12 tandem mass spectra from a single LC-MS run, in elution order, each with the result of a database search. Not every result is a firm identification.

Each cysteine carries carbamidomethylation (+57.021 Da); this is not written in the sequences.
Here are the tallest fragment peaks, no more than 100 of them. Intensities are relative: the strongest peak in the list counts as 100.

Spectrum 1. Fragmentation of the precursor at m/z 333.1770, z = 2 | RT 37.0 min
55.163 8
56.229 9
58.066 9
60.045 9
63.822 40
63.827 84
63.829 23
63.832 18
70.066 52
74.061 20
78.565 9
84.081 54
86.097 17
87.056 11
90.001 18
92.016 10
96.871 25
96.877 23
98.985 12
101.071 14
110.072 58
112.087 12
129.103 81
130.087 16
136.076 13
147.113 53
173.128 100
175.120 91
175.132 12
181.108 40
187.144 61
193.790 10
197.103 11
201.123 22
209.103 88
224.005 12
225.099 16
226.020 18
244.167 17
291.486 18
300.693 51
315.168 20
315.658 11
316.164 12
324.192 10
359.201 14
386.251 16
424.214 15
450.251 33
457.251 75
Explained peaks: no ion series assigned
Best match: none found

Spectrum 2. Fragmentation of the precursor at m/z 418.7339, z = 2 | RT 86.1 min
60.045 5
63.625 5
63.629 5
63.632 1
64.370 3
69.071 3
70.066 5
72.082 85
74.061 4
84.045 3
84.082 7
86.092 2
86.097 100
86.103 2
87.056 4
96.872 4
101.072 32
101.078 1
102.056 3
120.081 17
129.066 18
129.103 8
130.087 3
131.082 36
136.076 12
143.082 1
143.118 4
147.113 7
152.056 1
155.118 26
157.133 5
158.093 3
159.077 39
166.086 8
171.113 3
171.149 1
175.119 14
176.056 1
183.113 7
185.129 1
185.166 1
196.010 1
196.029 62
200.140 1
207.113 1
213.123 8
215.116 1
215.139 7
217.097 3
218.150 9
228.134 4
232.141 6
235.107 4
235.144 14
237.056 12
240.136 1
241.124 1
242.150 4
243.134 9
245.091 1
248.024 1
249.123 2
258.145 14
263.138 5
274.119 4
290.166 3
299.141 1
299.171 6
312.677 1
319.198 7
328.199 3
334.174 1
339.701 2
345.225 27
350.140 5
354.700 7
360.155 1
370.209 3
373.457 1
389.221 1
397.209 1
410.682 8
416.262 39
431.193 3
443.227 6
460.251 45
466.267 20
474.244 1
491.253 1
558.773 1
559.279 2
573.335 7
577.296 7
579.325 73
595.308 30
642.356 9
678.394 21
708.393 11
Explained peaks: 74.061 (immonium T), 84.045 (immonium E-H2O), 84.082 (immonium K-NH3), 86.097 (immonium L/I), 101.072 (a2), 102.056 (immonium E), 120.081 (immonium F), 129.066 (b2), 129.103 (y1-H2O), 130.087 (y1-NH3), 147.113 (y1), 200.140 (y2-H2O), 218.150 (y2), 242.150 (b3), 319.198 (y3), 354.700 (y6²⁺), 466.267 (y4), 491.253 (IEFT internal), 577.296 (y5-H2O), 595.308 (y5), 708.393 (y6)
Best match: GAIEFTAK (75%)

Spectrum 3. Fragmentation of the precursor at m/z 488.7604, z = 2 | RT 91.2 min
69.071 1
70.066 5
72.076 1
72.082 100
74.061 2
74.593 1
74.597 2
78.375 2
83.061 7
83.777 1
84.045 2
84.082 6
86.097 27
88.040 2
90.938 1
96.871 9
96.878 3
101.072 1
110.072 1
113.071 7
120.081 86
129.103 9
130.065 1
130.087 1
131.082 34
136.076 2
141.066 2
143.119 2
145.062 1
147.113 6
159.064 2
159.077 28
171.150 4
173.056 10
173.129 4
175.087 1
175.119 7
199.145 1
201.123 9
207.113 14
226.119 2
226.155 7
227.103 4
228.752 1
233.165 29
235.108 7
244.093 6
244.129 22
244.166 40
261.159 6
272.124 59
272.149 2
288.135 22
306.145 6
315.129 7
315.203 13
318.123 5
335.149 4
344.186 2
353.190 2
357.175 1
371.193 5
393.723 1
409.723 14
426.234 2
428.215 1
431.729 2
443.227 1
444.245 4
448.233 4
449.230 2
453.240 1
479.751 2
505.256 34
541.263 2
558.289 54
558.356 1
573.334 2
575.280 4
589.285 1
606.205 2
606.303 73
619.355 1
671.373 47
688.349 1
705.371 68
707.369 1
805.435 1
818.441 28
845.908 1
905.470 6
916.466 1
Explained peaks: no ion series assigned
Best match: unassigned

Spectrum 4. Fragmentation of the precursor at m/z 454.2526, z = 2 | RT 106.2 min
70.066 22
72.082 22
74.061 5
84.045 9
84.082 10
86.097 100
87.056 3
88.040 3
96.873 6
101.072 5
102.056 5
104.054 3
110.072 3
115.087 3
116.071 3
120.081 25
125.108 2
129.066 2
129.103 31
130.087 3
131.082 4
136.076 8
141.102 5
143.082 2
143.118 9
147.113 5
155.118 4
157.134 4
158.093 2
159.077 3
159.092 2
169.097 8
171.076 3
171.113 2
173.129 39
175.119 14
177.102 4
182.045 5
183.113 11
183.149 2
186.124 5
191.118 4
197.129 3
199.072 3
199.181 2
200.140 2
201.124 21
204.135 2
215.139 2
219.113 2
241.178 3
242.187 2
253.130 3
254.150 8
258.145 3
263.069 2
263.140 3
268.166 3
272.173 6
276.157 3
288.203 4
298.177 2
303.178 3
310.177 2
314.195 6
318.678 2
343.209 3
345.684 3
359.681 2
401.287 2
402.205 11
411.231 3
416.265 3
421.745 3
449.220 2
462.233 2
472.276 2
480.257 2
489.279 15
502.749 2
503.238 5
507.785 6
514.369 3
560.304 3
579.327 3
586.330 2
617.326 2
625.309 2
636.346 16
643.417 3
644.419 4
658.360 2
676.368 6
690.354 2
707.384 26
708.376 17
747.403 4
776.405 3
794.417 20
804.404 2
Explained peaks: 86.097 (immonium L/I), 87.056 (immonium N), 120.081 (immonium F), 131.082 (SA-CO internal), 158.093 (y1-NH3), 159.077 (SA internal), 173.129 (a2), 175.119 (y1), 183.113 (b2-H2O), 191.118 (AF-CO internal), 201.124 (b2), 219.113 (AF internal), 254.150 (b3-H2O), 288.203 (y2), 318.678 (y5²⁺), 345.684 (y6-NH3²⁺), 462.233 (FSNI internal), 489.279 (y4), 636.346 (y5), 690.354 (y6-NH3), 707.384 (y6), 776.405 (y7-H2O), 794.417 (y7)
Best match: LSAFSNIR (95%)
Monoisotopic mass: 906.4923 Da; Share of listed intensity explained: 48%; Cleavages seen: 6 of 7

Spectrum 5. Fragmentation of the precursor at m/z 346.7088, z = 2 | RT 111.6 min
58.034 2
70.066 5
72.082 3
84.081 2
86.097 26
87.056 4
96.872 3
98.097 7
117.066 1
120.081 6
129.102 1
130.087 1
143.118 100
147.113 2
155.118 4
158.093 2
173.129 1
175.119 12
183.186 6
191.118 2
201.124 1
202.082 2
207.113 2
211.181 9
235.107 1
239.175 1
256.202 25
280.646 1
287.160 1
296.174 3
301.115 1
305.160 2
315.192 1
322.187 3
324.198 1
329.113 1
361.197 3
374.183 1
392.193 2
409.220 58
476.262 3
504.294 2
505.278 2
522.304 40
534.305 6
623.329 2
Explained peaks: no ion series assigned
Best match: not identified

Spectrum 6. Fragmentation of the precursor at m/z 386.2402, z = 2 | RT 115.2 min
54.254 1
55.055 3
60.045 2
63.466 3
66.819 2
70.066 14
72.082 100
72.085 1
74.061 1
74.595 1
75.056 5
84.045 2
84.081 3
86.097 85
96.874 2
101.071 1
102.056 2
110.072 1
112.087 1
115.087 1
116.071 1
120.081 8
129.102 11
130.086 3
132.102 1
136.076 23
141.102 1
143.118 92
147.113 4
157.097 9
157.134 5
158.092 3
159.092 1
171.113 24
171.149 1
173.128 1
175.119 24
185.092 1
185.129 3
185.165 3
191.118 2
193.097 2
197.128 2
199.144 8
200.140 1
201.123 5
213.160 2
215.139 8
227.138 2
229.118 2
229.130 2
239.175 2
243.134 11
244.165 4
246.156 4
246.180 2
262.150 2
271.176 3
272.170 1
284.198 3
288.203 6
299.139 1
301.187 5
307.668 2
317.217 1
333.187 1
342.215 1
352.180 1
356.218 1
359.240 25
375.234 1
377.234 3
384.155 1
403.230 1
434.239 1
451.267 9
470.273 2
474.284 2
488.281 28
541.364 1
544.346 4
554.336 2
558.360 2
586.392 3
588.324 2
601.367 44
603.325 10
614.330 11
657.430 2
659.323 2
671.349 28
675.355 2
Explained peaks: 84.045 (immonium E-H2O), 86.097 (immonium L/I), 102.056 (immonium E), 112.087 (immonium R-NH3), 143.118 (a2), 157.134 (AI-CO internal), 158.092 (y1-NH3), 171.113 (b2), 175.119 (y1), 185.129 (AI internal), 215.139 (LE-CO internal), 243.134 (LE internal), 271.176 (y2-NH3), 284.198 (b3), 288.203 (y2), 301.187 (y5²⁺), 342.215 (y3-NH3), 356.218 (LLE internal), 359.240 (y3), 377.234 (p-H2O²⁺), 470.273 (y4-H2O), 488.281 (y4), 601.367 (y5)
Best match: GLLEAIR (75%)

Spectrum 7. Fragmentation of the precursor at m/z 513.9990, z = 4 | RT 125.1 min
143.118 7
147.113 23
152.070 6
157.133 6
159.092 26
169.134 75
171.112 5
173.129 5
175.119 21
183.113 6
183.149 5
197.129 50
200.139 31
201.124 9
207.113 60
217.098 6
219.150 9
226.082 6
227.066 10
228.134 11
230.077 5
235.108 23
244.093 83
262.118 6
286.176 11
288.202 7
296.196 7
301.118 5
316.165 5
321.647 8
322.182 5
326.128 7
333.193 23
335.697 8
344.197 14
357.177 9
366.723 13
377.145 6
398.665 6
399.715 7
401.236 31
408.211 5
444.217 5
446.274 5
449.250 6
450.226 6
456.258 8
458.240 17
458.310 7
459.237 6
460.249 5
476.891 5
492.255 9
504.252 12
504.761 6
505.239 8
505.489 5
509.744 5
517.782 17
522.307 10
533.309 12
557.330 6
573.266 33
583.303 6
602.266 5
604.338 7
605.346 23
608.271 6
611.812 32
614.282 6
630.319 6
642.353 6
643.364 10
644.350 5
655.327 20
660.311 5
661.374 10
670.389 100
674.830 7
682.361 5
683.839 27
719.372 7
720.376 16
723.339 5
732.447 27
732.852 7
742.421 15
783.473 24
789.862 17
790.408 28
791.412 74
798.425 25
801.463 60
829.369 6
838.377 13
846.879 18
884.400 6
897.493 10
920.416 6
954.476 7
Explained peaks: no ion series assigned
Best match: unknown

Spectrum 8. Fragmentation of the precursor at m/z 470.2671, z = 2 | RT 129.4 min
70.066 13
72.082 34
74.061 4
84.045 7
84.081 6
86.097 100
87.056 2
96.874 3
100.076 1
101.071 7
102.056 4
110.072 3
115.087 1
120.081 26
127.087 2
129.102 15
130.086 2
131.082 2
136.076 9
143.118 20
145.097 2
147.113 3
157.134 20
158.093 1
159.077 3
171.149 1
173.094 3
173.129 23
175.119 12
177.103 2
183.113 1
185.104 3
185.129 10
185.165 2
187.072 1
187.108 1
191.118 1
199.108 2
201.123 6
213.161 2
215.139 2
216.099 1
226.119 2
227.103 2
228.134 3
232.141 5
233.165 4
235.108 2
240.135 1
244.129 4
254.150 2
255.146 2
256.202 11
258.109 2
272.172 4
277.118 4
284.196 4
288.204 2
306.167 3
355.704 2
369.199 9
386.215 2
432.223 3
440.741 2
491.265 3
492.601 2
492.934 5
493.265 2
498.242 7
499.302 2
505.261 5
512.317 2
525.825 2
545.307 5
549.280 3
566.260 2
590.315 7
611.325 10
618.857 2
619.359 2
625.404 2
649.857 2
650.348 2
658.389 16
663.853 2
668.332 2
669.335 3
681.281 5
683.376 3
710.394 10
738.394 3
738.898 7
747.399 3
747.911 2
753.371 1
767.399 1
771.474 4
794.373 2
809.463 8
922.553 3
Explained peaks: no ion series assigned
Best match: unknown

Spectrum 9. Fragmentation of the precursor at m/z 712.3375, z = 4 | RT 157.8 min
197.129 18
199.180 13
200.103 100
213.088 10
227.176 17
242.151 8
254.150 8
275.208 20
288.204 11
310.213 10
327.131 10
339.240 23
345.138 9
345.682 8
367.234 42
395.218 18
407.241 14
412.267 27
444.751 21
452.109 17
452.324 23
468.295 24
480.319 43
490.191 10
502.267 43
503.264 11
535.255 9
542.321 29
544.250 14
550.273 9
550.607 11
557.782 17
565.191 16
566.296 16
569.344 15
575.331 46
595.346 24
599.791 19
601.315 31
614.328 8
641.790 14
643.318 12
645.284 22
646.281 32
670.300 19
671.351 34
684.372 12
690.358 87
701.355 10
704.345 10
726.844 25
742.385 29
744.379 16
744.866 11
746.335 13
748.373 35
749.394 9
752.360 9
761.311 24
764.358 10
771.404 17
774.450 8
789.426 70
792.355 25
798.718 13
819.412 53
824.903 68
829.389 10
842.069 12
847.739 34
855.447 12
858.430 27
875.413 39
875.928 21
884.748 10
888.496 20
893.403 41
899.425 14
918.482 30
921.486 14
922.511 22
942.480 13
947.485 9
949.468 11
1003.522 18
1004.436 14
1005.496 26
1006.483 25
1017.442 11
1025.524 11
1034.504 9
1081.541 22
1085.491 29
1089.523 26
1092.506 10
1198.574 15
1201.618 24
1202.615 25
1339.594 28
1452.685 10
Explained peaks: no ion series assigned
Best match: none found

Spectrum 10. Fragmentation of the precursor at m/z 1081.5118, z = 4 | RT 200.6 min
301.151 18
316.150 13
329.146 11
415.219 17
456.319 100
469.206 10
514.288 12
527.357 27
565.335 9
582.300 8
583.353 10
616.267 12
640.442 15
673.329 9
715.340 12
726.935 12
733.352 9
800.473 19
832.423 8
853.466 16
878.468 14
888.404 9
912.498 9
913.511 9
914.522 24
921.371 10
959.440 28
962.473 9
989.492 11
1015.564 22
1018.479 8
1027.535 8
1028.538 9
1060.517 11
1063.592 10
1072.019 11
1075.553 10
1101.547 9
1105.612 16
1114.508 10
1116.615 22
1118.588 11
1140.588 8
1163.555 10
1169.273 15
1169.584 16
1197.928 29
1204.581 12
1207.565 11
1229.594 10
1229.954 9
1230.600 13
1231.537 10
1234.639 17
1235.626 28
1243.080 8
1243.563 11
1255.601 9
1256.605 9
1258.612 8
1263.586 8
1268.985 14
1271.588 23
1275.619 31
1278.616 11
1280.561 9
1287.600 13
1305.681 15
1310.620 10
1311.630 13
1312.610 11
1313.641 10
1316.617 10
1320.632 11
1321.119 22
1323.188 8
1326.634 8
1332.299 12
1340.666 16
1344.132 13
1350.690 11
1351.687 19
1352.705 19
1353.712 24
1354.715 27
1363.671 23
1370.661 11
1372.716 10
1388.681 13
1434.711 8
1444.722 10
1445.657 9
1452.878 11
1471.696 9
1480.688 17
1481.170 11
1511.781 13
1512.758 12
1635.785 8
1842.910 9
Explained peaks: no ion series assigned
Best match: unassigned
Several fragments fit a peptide of similar m/z: GTDWSDLIANTSLDEGDVVR, charge 2, m/z 1082.01; its peaks: 888.404 (b8), 959.440 (b9), 989.492 (y9), 1204.581 (y11), 1275.619 (y12)

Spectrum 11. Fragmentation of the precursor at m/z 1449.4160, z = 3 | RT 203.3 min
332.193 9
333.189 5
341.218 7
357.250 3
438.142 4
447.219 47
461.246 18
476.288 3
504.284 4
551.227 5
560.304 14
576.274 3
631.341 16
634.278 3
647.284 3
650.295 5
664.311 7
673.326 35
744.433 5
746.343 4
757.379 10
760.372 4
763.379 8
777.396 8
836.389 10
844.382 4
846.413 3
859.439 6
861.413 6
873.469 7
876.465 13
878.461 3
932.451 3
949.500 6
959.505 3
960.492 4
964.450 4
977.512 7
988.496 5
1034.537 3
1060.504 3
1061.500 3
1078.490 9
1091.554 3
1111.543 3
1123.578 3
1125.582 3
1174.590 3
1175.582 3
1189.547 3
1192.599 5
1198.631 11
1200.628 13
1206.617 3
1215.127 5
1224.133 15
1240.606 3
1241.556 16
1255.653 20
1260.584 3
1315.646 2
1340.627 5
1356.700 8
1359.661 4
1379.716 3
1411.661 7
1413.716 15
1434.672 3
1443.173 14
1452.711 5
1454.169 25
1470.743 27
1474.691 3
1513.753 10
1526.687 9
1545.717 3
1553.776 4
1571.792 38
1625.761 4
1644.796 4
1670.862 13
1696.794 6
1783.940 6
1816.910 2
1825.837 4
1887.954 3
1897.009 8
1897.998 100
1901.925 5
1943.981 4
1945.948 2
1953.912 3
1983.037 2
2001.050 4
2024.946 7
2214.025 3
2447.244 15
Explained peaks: no ion series assigned
Best match: unassigned

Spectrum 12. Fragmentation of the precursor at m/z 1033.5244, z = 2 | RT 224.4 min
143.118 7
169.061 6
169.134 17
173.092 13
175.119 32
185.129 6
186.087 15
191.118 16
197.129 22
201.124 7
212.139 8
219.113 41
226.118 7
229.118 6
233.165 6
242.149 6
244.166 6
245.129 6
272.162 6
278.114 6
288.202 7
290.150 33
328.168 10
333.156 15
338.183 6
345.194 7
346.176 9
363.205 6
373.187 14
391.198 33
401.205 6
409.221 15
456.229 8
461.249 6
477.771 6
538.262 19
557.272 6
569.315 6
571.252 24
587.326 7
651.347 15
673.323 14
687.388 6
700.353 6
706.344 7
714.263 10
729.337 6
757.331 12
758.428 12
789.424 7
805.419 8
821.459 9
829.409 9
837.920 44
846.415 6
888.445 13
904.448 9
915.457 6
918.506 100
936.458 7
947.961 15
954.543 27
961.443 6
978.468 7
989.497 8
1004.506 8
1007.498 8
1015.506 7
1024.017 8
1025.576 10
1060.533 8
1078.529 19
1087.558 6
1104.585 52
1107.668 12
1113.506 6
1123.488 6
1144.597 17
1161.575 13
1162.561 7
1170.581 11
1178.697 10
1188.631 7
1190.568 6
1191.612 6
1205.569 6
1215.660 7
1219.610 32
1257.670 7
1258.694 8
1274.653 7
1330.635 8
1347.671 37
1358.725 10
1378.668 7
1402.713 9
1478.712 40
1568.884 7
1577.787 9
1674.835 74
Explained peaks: 169.134 (PV-CO internal), 173.092 (AT internal), 175.119 (y1), 191.118 (a2), 197.129 (PV internal), 219.113 (b2), 290.150 (b3), 328.168 (PVM internal), 338.183 (y2), 363.205 (a4), 373.187 (b4-H2O), 391.198 (b4), 409.221 (y3), 456.229 (PVMQ internal), 538.262 (y4), 569.315 (b6-H2O), 571.252 (PVMQD internal), 587.326 (b6), 651.347 (y5), 700.353 (b7-H2O), 757.331 (PVMQDW internal), 821.459 (y7), 829.409 (y14-NH3²⁺), 837.920 (y14²⁺), 846.415 (b8), 888.445 (y15²⁺), 915.457 (y16-NH3²⁺), 918.506 (y8), 961.443 (b9), 1024.017 (p-H2O²⁺), 1087.558 (y9-NH3), 1104.585 (y9), 1219.610 (y10), 1330.635 (y11-NH3), 1347.671 (y11), 1478.712 (y12), 1577.787 (y13), 1674.835 (y14)
Best match: FAATPVMQDWPGLIEAYR picked at isotope +1 (90%)
Monoisotopic mass: 2064.0139 Da; Share of listed intensity explained: 61%; Cleavages seen: 15 of 17

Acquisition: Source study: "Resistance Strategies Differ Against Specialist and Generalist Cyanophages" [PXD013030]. Sample details: organism: Synechococcus; treatment: cyanophage infection. Digestion enzyme: trypsin. Instrument: Q Exactive (fragmentation by HCD).